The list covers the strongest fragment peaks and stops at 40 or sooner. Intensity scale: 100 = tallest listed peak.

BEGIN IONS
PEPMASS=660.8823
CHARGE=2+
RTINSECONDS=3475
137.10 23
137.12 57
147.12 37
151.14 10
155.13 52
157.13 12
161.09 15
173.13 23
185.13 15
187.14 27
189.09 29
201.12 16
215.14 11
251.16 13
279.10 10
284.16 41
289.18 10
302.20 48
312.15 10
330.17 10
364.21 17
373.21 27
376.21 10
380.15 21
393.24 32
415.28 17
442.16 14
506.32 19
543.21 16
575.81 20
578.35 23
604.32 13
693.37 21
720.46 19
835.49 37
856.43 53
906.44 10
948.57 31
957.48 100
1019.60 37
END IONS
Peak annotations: 151.14 -> y1 | 393.24 -> y3 | 506.32 -> y4 | 720.46 -> y6 | 835.49 -> y7 | 948.57 -> y8 | 1019.60 -> y9 | 189.09 -> b2 | 373.21 -> b4 | 376.21 -> y3-NH3 | 284.16 -> b3-H2O | 161.09 -> a2 | 312.15 -> int(IDT-H2O) | 330.17 -> int(IDT)
First choice: TSIAIDTIINQK(+4.03)
Match probability: 90%
PTMs: a SILAC label on K12
Monoisotopic mass: 1319.7598 Da
Bonds covered: 8 of 11
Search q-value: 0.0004
Protein: ATP synthase F(1) complex subunit alpha, mitochondrial (ATP5F1A, P25705)
Protein positions: 219-230
Species: Homo sapiens
Neutral mass: 1319.750 Da

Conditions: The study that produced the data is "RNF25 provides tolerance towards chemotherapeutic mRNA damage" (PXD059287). In terms of species, the sample is from Homo sapiens. Sample conditions: strain: HAP1; material: cells; dose: 5 µM; time: 4 hours; extract: diGly (ubiquitin remnant) peptide enrichment. The proteins were cleaved with trypsin. Which instrument and fragmentation? Q Exactive Plus and HCD.